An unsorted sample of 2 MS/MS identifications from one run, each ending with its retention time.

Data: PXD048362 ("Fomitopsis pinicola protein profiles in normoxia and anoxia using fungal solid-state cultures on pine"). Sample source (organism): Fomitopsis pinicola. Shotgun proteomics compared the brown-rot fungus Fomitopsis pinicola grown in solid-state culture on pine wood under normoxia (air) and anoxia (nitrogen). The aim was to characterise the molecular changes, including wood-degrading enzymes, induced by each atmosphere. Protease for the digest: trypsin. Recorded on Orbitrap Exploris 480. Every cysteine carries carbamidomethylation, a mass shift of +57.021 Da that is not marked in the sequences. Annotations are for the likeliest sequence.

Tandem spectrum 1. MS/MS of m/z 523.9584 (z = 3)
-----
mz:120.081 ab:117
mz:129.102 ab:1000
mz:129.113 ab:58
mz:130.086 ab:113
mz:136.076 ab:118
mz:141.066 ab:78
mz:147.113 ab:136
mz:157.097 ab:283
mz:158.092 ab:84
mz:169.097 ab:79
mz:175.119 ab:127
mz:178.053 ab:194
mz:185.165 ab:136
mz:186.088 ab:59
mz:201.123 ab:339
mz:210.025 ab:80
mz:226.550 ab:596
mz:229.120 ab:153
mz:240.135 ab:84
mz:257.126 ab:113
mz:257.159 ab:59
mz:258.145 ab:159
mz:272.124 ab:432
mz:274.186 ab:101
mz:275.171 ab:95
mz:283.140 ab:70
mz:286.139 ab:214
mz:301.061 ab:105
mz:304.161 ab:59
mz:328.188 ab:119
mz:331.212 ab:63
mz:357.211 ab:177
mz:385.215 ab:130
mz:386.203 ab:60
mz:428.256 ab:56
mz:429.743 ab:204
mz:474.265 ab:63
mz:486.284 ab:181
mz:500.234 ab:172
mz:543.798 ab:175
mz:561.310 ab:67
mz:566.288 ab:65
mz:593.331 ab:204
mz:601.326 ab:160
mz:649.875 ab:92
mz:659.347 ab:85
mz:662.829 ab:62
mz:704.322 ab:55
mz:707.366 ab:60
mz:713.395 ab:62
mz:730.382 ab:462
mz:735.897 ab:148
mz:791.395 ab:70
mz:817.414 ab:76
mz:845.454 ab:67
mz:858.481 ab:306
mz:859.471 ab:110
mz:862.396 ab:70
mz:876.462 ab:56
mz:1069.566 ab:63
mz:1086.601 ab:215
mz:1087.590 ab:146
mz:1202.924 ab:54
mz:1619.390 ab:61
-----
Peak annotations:
| m/z | ion |
|---|---|
| 147.113 | y1 |
| 275.171 | y2 |
| 474.265 | y4 |
| 659.347 | y6 |
| 730.382 | y7 |
| 858.481 | y8 |
| 429.743 | y8^2 |
| 486.284 | y9^2 |
| 1086.601 | y10 |
| 543.798 | y10^2 |
| 593.331 | y11^2 |
| 649.875 | y12^2 |
| 735.897 | y14^2 |
| 157.097 | b2 |
| 272.124 | b3 |
| 130.086 | y1-NH3 |
| 257.159 | y2-H2O |
| 258.145 | y2-NH3 |
| 386.203 | y3-NH3 |
| 229.120 | y4-NH3^2 |
| 1069.566 | y10-NH3 |
| 129.102 | a2 |
| 158.092 | internal AN-CO |
| 186.088 | internal AN |
| 257.126 | internal QQ |
| 286.139 | internal GDI |
| 328.188 | internal DIV |
| 357.211 | internal DIK |
Best hit: VGDIVDIKANAAQQK
Est. probability: 0.99
Runners-up: none close
tR = 31.9 min

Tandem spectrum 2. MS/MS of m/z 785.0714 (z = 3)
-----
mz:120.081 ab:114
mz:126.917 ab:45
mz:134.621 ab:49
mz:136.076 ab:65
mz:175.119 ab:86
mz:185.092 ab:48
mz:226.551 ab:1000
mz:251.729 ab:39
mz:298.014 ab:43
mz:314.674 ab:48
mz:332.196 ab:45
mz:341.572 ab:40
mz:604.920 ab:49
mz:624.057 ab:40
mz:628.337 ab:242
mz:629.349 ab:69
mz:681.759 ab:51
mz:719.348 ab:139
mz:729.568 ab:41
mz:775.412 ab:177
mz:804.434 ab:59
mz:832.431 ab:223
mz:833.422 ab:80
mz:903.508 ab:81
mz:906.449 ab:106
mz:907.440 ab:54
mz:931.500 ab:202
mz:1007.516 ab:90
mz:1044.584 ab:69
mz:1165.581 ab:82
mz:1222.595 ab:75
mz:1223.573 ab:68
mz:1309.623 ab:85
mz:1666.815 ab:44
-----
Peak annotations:
| m/z | ion |
|---|---|
| 175.119 | y1 |
| 628.337 | y6 |
| 314.674 | y6^2 |
| 775.412 | y7 |
| 906.449 | y8 |
| 1222.595 | y12 |
| 1309.623 | y13 |
| 719.348 | b6 |
| 832.431 | b7 |
| 931.500 | b8 |
| 1044.584 | b9 |
| 804.434 | a7 |
| 903.508 | a8 |
| 120.081 | imm. F |
| 136.076 | imm. Y |
Best hit: RDLYGNIVLSGGTTMFPGIADR
Est. probability: 0.99
Runners-up: none close
tR = 83.2 min